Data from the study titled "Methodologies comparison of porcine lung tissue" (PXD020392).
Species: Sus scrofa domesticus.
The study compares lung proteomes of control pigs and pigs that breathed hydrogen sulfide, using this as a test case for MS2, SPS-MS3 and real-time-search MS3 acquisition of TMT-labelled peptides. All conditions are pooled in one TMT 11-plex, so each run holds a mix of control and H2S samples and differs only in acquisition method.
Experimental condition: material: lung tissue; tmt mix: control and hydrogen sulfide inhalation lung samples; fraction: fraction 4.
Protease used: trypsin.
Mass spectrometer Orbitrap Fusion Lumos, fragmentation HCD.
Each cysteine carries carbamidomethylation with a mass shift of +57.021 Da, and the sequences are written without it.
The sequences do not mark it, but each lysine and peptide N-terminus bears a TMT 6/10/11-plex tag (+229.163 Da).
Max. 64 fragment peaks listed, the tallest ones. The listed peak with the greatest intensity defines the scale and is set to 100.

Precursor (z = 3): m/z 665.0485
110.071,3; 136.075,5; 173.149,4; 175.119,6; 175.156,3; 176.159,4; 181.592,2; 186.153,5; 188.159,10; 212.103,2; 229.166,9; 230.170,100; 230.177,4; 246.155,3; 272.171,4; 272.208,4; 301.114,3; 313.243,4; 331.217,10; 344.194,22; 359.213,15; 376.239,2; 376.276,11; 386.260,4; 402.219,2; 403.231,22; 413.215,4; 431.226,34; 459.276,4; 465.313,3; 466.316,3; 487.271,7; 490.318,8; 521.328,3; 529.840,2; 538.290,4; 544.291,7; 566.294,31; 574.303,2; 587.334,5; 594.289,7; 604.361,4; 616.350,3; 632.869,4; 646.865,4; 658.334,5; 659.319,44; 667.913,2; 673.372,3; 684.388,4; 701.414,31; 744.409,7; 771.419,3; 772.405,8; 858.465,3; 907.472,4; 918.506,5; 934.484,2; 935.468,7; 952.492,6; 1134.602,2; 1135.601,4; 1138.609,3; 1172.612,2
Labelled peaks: 136.075 -> immonium Y | 230.170 -> tag ion | 301.114 -> internal-QGN[+0.9840] | 331.217 -> a1 | 359.213 -> b1 | 376.276 -> y1 | 459.276 -> a2 | 487.271 -> b2 | 490.318 -> y2 | 521.328 -> y5-NH3 2+ | 529.840 -> y5 2+ | 544.291 -> b3 | 587.334 -> y3-NH3 | 604.361 -> y3 | 646.865 -> b7 2+ | 659.319 -> b4 | 667.913 -> y7 2+ | 684.388 -> y4-NH3 | 701.414 -> y4 | 744.409 -> a5 | 772.405 -> b5 | 907.472 -> a6 | 935.468 -> b6
Proposed sequence: EQGN[+0.9840]IYKPNNK [confident]
Mods: deamidation on N4
Formula: C80[13C]12H148N19[15N]3O26
Calculated monoisotopic mass: 1992.1249 Da
Share of listed intensity explained: 54%
Bond coverage: 10 of 10
Residues the ladder does not order: none